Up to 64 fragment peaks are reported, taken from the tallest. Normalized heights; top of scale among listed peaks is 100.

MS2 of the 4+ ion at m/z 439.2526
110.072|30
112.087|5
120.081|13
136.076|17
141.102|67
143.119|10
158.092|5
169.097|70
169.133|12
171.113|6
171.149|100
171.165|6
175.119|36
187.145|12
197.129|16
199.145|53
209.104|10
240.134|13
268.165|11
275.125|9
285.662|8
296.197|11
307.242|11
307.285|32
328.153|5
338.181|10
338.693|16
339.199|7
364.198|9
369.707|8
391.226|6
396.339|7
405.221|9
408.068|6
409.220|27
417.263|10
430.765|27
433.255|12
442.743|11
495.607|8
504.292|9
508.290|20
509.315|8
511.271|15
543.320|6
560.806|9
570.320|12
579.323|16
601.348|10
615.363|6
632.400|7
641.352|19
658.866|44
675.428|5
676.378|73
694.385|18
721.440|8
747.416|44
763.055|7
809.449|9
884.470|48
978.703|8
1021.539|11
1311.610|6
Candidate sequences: {"VVAPAPVVHHAPAVAYR": "99%"}
PTMs: none
Calculated monoisotopic mass: 1752.9788 Da
Matched intensity: 79%
Protein: Putative cuticle protein (A0A131Y589)
Taxon: Ixodes ricinus
Measured neutral mass: 1752.981 Da
Order not fixed by the main ion series: P6-V7
Annotated peaks:
110.072 → immonium H
112.087 → immonium R-NH3
136.076 → immonium Y
141.102 → int. AP-CO
143.119 → int. VA-CO
158.092 → y1-NH3
169.097 → int. AP
169.133 → int. PV-CO
171.113 → int. VA
171.149 → a2
175.119 → y1
197.129 → int. PV
199.145 → b2
209.104 → int. HA
240.134 → int. APA
268.165 → int. VAP
275.125 → int. HH
296.197 → int. PVV
338.181 → y2
338.693 → y6²⁺
409.220 → y3
433.255 → int. PVVH
442.743 → y8²⁺
495.607 → y14³⁺
504.292 → b10²⁺
508.290 → y4
511.271 → y9²⁺
560.806 → y10²⁺
570.320 → int. PVVHH
579.323 → y5
601.348 → int. PAPVVH
641.352 → int. PVVHHA
658.866 → y12²⁺
676.378 → y6
694.385 → y13²⁺
747.416 → y7
884.470 → y8
1021.539 → y9

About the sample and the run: The sample was sourced from Ixodes ricinus. Sample details: material: whole tick protein extract (pooled ticks). The digestion used trypsin. Which instrument and fragmentation? Q Exactive HF and HCD.